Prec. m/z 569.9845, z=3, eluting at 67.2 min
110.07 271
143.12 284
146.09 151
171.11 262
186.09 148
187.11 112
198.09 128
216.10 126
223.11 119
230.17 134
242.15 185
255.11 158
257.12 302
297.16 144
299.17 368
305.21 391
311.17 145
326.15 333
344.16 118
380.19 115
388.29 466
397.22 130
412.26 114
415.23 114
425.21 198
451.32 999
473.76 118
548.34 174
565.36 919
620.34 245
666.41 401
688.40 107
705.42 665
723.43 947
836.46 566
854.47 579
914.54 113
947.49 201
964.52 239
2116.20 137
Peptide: AGQSVIGLQMGTNK(+304.21)
Chance of being right: 99%
Other contenders: none
Intensity explained: 75%
Bonds covered: 7 of 13
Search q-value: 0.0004
Precursor neutral mass: 1706.932 Da
Stretches of unproven order: A1-Q3, V5-Q9
Peak labels:
110.07 271 unknown
143.12 284 internal IG-CO
146.09 151 unknown
171.11 262 internal IG
186.09 148 internal GQ
187.11 112 internal SV
198.09 128 internal QS-H2O
216.10 126 internal QS
223.11 119 unknown
230.17 134 unknown
242.15 185 internal LQ
255.11 158 unknown
257.12 302 b3
297.16 144 unknown
299.17 368 internal GLQ
305.21 391 whole tag
311.17 145 unknown
326.15 333 b4-H2O
344.16 118 b4
380.19 115 unknown
388.29 466 unknown
397.22 130 unknown
412.26 114 internal IGLQ
415.23 114 unknown
425.21 198 b5-H2O
451.32 999 y1
473.76 118 unknown
548.34 174 y2-NH3
565.36 919 y2
620.34 245 unknown
666.41 401 y3
688.40 107 unknown
705.42 665 y4-H2O
723.43 947 y4
836.46 566 b9-H2O
854.47 579 b9
914.54 113 unknown
947.49 201 unknown
964.52 239 y6-H2O
2116.20 137 unknown

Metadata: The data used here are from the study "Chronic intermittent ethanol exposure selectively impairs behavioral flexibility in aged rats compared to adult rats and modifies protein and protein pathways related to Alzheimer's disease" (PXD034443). This sample is of Rattus norvegicus origin. Sample conditions: material: hippocampus; time: young adult (8 weeks old at start); tmt mix: ethanol gavage and water gavage rats; fraction: 3. The enzyme used for digestion was trypsin. Mass spectrometer used: Q Exactive HF.